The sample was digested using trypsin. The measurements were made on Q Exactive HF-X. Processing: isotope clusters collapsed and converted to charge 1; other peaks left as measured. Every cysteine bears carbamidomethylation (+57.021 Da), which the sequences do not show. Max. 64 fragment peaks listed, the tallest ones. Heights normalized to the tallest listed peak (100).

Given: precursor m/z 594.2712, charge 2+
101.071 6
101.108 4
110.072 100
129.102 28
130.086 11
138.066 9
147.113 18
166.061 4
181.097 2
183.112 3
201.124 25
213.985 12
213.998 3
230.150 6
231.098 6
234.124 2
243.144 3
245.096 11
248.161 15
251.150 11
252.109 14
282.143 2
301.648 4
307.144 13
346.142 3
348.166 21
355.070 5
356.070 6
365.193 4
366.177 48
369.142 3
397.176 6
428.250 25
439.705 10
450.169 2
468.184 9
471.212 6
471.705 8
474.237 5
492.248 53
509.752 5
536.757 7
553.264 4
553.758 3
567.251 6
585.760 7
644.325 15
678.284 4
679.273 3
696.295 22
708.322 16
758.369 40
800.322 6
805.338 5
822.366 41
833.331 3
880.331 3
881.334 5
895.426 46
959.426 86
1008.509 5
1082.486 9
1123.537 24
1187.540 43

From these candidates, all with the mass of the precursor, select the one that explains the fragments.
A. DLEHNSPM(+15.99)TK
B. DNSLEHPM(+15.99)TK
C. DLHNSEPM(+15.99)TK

The peptide is DLHNSEPM(+15.99)TK (C).

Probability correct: 0.99
Interpreted peaks: Imm-K at 101.108 | Imm-H at 110.072 | y(1)-H2O at 129.102 | y(1)-NH3 at 130.086 | y(1) at 147.113 | a(2) at 201.124 | y(2)-H2O at 230.150 | internal-PM(+15.99) at 245.096 | y(2) at 248.161 | internal-LH at 251.150 | internal-HN at 252.109 | internal-PM(+15.99)T at 346.142 | b(3)-H2O at 348.166 | internal-LHN at 365.193 | b(3) at 366.177 | b(7) 2+ at 397.176 | y(4)-CH4SO at 428.250 | internal-HNSE at 468.184 | y(8)-H2O 2+ at 471.212 | y(8)-NH3 2+ at 471.705 | y(4)-H2O at 474.237 | y(4) at 492.248 | y(9) 2+ at 536.757 | b(5) at 567.251 | p-NH3 2+ at 585.760 | y(6)-CH4SO at 644.325 | b(6)-H2O at 678.284 | b(6)-NH3 at 679.273 | b(6) at 696.295 | y(6) at 708.322 | y(7)-CH4SO at 758.369 | y(7)-NH3 at 805.338 | y(7) at 822.366 | y(8)-CH4SO at 895.426 | y(8) at 959.426 | y(9)-CH4SO at 1008.509 | p at 1187.540